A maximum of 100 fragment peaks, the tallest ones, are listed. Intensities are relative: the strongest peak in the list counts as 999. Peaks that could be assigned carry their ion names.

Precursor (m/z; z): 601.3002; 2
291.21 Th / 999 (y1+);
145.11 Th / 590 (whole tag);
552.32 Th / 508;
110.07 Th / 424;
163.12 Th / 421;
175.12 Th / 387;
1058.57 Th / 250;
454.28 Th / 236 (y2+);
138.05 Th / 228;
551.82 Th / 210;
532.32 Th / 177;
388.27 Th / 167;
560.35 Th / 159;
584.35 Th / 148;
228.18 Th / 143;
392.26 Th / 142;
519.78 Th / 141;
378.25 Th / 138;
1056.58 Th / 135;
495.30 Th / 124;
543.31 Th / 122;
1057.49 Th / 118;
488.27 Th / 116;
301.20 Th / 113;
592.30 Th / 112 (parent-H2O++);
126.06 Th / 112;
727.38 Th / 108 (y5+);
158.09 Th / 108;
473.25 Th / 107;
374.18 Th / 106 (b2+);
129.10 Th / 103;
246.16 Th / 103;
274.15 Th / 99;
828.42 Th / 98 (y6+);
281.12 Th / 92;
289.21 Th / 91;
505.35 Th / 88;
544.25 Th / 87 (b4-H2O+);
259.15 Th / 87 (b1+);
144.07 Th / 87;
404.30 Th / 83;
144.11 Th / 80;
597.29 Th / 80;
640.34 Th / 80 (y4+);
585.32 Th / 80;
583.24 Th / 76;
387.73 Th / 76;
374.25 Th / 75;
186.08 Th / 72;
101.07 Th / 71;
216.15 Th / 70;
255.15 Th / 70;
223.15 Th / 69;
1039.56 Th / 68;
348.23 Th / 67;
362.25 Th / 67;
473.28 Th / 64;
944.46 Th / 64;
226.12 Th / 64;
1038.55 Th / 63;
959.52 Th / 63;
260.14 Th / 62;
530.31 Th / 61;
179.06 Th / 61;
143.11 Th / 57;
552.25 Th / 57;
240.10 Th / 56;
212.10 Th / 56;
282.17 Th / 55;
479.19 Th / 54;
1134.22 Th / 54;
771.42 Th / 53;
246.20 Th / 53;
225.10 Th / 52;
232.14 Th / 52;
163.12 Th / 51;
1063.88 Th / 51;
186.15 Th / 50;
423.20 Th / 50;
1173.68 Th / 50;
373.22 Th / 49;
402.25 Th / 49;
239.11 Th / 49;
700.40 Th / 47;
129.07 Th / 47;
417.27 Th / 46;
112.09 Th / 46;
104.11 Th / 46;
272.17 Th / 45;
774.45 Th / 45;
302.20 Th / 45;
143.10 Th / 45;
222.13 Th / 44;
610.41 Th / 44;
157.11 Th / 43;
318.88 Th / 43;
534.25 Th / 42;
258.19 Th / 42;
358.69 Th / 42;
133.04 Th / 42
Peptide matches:
  (itraq4)-NDTSGEYK(itraq4): 98%
Molecular formula: C45[13C]6H80N12[15N]2O19 | Monoisotopic mass: 1200.5866 Da | Precursor error: -0.6 ppm | Share of listed intensity explained: 22% | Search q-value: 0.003 | Precursor neutral mass: 1200.586 Da

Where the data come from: Species sampled: Mus musculus. The sample: material: sperm; itraq mix: Cmtm4 knockout and wild type. Proteins were subjected to digestion with trypsin. Acquisition instrument: Q Exactive.